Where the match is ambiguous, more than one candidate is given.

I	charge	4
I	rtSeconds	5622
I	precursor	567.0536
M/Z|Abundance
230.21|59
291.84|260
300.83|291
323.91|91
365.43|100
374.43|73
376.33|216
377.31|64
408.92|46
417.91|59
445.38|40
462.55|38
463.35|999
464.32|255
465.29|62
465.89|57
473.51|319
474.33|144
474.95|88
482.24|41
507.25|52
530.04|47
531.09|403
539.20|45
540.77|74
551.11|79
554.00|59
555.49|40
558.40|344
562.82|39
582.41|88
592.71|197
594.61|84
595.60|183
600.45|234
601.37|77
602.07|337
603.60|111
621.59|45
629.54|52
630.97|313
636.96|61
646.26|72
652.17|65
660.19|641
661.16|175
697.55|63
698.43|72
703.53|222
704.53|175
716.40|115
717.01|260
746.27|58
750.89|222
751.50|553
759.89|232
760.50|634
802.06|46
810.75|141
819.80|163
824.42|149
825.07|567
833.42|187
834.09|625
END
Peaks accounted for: 376.33: y1; 463.35: y2; 600.45: y3; 300.83: y3++; 603.60: y8++; 810.75: y12++; 323.91: b3++; 473.51: b6++; 531.09: b7++; 595.60: b8++; 660.19: b9++; 716.40: b10++; 759.89: b11++; 833.42: b12++; 602.07: b13+++; 630.97: b14+++; 445.38: y2-H2O; 582.41: y3-H2O; 750.89: b11-H2O++; 824.42: b12-H2O++; 464.32: y2 13C; 601.37: y3 13C
Assignment: [TMT6plex]-FLRPSDDEELSFHSK[TMT6plex]
Estimated confidence: 99%
Alternatives: none close
Formula: C96[13C]8H159N23[15N]2O31 | Mass error: +0.4 ppm | Share of listed intensity explained: 48% | Backbone bonds with an ion: 10 of 14 | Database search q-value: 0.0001 | Protein: CWF19-like protein 2 (CWF19L2, Q2TBE0) | Organism: Homo sapiens | Residues the ladder does not order: F1-R3, P4-D6

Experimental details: Sample: Homo sapiens. Sample conditions: run type: fraction series; strain: Jurkat; material: cells; health: T-cell acute lymphoblastic leukemia cell line; time: 4 hours; tmt channels: vehicle (DMSO) x3, ALV1 1 µM, ALV2 1 µM; fraction: 12. The protease here was trypsin. MS instrument: Orbitrap Fusion Lumos | fragmentation: CID. Fragment tolerance: 0.5 m/z.